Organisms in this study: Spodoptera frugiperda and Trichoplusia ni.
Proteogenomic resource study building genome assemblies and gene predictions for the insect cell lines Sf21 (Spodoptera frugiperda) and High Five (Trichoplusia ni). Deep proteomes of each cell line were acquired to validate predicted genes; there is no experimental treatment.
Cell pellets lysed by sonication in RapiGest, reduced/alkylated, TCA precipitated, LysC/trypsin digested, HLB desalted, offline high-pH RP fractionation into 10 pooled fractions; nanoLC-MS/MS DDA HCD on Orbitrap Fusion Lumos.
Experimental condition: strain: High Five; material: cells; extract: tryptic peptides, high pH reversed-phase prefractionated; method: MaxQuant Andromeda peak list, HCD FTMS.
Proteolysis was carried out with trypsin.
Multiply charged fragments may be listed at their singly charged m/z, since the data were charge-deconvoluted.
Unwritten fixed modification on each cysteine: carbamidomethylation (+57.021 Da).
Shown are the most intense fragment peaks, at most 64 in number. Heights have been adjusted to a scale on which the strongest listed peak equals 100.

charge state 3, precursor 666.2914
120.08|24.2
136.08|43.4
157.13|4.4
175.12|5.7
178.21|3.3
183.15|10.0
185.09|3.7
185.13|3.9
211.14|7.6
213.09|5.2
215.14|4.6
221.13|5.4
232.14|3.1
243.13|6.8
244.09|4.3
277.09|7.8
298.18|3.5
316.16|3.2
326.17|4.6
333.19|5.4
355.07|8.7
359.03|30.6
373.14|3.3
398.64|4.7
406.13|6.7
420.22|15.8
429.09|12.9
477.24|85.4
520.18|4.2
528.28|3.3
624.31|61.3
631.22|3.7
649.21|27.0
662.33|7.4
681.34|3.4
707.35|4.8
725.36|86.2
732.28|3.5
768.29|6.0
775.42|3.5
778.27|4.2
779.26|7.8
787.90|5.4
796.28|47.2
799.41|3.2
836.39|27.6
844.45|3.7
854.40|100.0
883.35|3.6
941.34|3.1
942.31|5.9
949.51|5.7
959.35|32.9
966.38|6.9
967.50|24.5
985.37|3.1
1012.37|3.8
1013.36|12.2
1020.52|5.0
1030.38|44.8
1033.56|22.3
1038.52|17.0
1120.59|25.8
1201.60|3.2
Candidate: M[+15.9949]EENEFYAIETFGSTGR
Estimated confidence: 0.99
PTMs: oxidation on M1; Molecular formula: C86H125N21O32S; Precursor mass error: +0.2 ppm; Intensity explained: 76%; Backbone bonds with an ion: 15 of 16; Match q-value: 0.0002; Precursor neutral mass: 1995.852 Da; Stretches of unproven order: M1-E2
Peak assignments: imm F at 120.08 | imm Y at 136.08 | int AI-CO at 157.13 | y1 at 175.12 | int AI at 185.13 | b2-CH4SO at 213.09 | int IE-CO at 215.14 | y2 at 232.14 | int IE at 243.13 | int EN at 244.09 | b2 at 277.09 | y3-NH3 at 316.16 | y3 at 333.19 | int EEN at 373.14 | b3 at 406.13 | y4 at 420.22 | y5 at 477.24 | b4 at 520.18 | y6 at 624.31 | b5 at 649.21 | y7-H2O at 707.35 | y7 at 725.36 | b6-CH4SO at 732.28 | a6 at 768.29 | b6-H2O at 778.27 | b6-NH3 at 779.26 | b6 at 796.28 | y8-H2O at 836.39 | y8 at 854.40 | b7-H2O at 941.34 | b7 at 959.35 | b8-H2O at 1012.37 | b8-NH3 at 1013.36 | y10-H2O at 1020.52 | b8 at 1030.38 | y10 at 1038.52 | y11 at 1201.60